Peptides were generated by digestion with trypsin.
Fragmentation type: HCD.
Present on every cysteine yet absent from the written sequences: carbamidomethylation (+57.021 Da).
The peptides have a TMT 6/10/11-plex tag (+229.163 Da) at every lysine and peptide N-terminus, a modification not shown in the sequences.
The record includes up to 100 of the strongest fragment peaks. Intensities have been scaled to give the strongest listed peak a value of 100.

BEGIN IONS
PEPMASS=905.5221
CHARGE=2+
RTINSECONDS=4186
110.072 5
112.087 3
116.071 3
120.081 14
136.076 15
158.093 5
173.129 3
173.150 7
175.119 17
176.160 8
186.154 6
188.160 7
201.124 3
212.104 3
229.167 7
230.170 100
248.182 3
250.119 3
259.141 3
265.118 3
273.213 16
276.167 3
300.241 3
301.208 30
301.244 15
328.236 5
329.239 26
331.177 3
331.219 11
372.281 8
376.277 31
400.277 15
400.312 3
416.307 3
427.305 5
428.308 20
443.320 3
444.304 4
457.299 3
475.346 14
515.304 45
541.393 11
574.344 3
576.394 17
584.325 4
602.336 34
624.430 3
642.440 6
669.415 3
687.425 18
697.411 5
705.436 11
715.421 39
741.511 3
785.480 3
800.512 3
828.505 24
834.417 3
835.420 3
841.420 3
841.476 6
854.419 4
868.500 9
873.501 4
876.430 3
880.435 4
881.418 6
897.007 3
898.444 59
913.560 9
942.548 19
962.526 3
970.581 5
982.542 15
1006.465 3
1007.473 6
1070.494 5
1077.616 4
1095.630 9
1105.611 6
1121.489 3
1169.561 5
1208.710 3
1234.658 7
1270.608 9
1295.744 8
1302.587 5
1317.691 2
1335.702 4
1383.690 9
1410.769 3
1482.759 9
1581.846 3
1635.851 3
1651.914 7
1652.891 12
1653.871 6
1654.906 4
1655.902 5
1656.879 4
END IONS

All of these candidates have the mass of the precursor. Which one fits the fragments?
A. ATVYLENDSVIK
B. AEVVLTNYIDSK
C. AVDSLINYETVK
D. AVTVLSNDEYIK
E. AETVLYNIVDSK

The answer is C, AVDSLINYETVK. A count of matched b and y ions gives 2 for A, 2 for B, 20 for C, 5 for D and 2 for E.

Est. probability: 0.99
Marked peaks:
| m/z | ion |
|---|---|
| 136.076 | Imm-Y |
| 173.129 | int SL-CO |
| 201.124 | int SL |
| 230.170 | intact tag |
| 273.213 | a1 |
| 301.208 | b1 |
| 372.281 | a2 |
| 376.277 | y1 |
| 400.277 | b2 |
| 475.346 | y2 |
| 515.304 | b3 |
| 574.344 | a4 |
| 576.394 | y3 |
| 584.325 | b4-H2O |
| 602.336 | b4 |
| 687.425 | y4-H2O |
| 697.411 | b5-H2O |
| 705.436 | y4 |
| 715.421 | b5 |
| 800.512 | a6 |
| 828.505 | b6 |
| 868.500 | y5 |
| 897.007 | precursor-NH3^2 |
| 942.548 | b7 |
| 982.542 | y6 |
| 1077.616 | y7-H2O |
| 1095.630 | y7 |
| 1105.611 | b8 |
| 1208.710 | y8 |
| 1234.658 | b9 |
| 1295.744 | y9 |
| 1317.691 | b10-H2O |
| 1335.702 | b10 |
| 1410.769 | y10 |